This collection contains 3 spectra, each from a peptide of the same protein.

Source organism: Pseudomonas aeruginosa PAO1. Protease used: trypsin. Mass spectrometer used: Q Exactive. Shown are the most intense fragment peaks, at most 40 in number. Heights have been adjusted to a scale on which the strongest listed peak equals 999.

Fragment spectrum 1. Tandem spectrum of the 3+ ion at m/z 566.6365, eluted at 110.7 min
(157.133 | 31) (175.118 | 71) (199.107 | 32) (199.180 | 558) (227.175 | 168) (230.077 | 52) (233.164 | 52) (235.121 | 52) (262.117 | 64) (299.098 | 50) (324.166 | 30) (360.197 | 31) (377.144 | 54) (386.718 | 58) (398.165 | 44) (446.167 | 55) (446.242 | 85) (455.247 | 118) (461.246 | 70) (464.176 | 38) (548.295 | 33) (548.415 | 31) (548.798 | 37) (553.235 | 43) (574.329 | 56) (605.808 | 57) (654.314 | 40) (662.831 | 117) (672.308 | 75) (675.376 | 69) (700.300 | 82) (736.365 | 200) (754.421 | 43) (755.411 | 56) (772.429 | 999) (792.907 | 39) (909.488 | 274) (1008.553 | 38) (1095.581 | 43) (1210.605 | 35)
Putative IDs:
* LLFNDSVHPTITGQR (prob. 99%)
What each peak is: 175.118 y1 | 199.107 internal PT | 199.180 a2 | 227.175 b2 | 230.077 internal ND | 262.117 internal FN | 324.166 internal SVH | 360.197 y3 | 377.144 internal FND | 386.718 y7^2 | 446.242 y8-18^2 | 455.247 y8^2 | 461.246 y4 | 464.176 internal FNDS | 548.295 y10^2 | 548.798 y10^2 isotope | 574.329 y5 | 605.808 y11^2 | 654.314 y12-17^2 | 662.831 y12^2 | 675.376 y6 | 736.365 y13^2 | 754.421 y7-18 | 772.429 y7 | 792.907 y14^2 | 909.488 y8 | 1008.553 y9 | 1095.581 y10 | 1210.605 y11

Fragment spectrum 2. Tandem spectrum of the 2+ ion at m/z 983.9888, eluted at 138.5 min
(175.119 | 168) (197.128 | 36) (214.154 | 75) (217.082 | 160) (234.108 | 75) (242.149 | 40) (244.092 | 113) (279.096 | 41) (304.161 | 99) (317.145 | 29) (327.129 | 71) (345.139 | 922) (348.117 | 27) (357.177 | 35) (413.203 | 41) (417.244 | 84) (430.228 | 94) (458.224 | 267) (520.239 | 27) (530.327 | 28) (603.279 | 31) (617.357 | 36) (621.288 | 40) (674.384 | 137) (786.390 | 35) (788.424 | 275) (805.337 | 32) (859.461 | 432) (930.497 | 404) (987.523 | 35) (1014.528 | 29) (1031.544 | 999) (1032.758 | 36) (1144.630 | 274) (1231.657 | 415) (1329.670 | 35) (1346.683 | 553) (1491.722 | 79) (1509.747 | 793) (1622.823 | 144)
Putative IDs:
* TDQIYDSITAANGSLIER (prob. 99%)
What each peak is: 175.119 y1 | 214.154 internal QI-28 | 217.082 b2 | 242.149 internal QI | 244.092 internal DQ | 279.096 internal YD | 304.161 y2 | 317.145 a3 | 327.129 b3-18 | 345.139 b3 | 357.177 internal DQI | 417.244 y3 | 430.228 a4 | 458.224 b4 | 520.239 internal DQIY | 530.327 y4 | 603.279 b5-18 | 617.357 y5 | 621.288 b5 | 674.384 y6 | 788.424 y7 | 805.337 b7-18 | 859.461 y8 | 930.497 y9 | 1014.528 y10-17 | 1031.544 y10 | 1144.630 y11 | 1231.657 y12 | 1329.670 y13-17 | 1346.683 y13 | 1509.747 y14 | 1622.823 y15

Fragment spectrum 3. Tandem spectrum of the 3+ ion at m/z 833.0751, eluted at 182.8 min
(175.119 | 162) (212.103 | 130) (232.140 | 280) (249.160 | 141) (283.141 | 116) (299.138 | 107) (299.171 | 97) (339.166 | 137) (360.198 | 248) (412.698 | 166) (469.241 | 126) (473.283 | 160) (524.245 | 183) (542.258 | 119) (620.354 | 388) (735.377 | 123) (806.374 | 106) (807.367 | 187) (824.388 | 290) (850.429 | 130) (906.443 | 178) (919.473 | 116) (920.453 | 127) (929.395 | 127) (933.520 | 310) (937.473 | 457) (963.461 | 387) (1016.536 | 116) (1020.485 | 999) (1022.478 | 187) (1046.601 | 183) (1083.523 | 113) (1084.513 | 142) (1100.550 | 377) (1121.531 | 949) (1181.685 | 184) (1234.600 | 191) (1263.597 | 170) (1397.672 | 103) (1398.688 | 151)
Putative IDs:
* QGLGADPNALYYITGGGNDFLQGR (prob. 99%)
What each peak is: 175.119 y1 | 212.103 internal PN | 232.140 y2 | 283.141 internal PNA | 299.171 b3 | 339.166 b4-17 | 360.198 y3 | 473.283 y4 | 524.245 b6-18 | 542.258 b6 | 620.354 y5 | 735.377 y6 | 806.374 b9-18 | 807.367 b9-17 | 824.388 b9 | 906.443 y8 | 920.453 b10-17 | 937.473 b10 | 963.461 y9 | 1020.485 y10 | 1121.531 y11 | 1263.597 b12 | 1397.672 y13 | 1398.688 y13 isotope

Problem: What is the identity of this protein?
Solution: Esterase EstA (estA, O33407).

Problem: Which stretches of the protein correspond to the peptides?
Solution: TDQIYDSITAANGSLIER (119-136), QGLGADPNALYYITGGGNDFLQGR (154-177), LLFNDSVHPTITGQR (306-320).

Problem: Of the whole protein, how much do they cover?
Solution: 57 of 646 amino acid residues (9%).